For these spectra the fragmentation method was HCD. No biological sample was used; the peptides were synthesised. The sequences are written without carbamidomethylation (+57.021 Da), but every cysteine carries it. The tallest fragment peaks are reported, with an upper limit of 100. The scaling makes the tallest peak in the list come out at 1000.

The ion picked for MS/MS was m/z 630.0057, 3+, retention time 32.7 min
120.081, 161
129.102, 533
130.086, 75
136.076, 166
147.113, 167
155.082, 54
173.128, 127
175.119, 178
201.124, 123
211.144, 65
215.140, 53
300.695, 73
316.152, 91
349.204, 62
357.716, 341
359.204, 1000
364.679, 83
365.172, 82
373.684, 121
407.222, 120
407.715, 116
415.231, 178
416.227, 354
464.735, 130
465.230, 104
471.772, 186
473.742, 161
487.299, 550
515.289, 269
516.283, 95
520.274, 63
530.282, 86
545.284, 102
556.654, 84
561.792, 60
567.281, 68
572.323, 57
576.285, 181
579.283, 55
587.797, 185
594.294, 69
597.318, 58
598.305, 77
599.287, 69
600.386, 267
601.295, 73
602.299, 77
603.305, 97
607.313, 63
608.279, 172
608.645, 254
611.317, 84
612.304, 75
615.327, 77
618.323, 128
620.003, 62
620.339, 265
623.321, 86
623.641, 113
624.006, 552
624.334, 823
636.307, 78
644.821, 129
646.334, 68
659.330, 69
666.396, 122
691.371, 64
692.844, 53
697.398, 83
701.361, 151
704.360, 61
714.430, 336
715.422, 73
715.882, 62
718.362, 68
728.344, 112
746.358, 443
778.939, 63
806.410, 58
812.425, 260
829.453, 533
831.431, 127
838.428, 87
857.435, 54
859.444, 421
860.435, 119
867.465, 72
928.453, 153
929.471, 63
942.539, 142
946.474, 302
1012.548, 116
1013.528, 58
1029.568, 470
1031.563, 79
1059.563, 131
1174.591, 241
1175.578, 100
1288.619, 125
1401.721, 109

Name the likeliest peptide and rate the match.
GPFRSNSISLDNLKPSR
Probability correct: 0.99

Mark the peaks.
y(1) (175.119), y(3) (359.204), y(4) (487.299), y(5) (600.386), y(5)^2+ (300.695), y(6) (714.430), y(6)^2+ (357.716), y(7) (829.453), y(7)^2+ (415.231), y(8) (942.539), y(8)^2+ (471.772), y(9) (1029.568), y(9)^2+ (515.289), y(13)^2+ (715.882), y(15)^2+ (867.465), b(2) (155.082), b(5) (545.284), b(6) (659.330), b(7) (746.358), b(7)^2+ (373.684), b(8) (859.444), b(9) (946.474), b(9)^2+ (473.742), b(10) (1059.563), b(10)^2+ (530.282), b(11) (1174.591), b(11)^2+ (587.797), b(12) (1288.619), b(12)^2+ (644.821), b(13) (1401.721), b(13)^2+ (701.361), y(6)-NH3 (697.398), y(6)-NH3^2+ (349.204), y(7)-NH3 (812.425), y(9)-NH3 (1012.548), b(7)-H2O (728.344), b(7)-H2O^2+ (364.679), b(7)-NH3^2+ (365.172), b(9)-H2O (928.453), b(9)-H2O^2+ (464.735), b(9)-NH3^2+ (465.230), b(11)-NH3^2+ (579.283), b(12)-NH3^2+ (636.307), b(13)-NH3^2+ (692.844), a(7) (718.362), a(10) (1031.563), prec-H2O^3+ (624.006), prec-NH3^3+ (624.334), internal-SI-CO (173.128), internal-SI (201.124), internal-SLD (316.152), imm(F) (120.081)

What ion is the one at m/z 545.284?
The ion b(5) gives the peak at m/z 545.284; it corresponds to the first 5 residues (GPFRS), charge 1+.

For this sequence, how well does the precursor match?
Theory gives m/z 630.0060; the error is then -0.5 ppm.

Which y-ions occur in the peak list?
y1, y3, y4, y5, y6, y7, y8, y9, y13 and y15.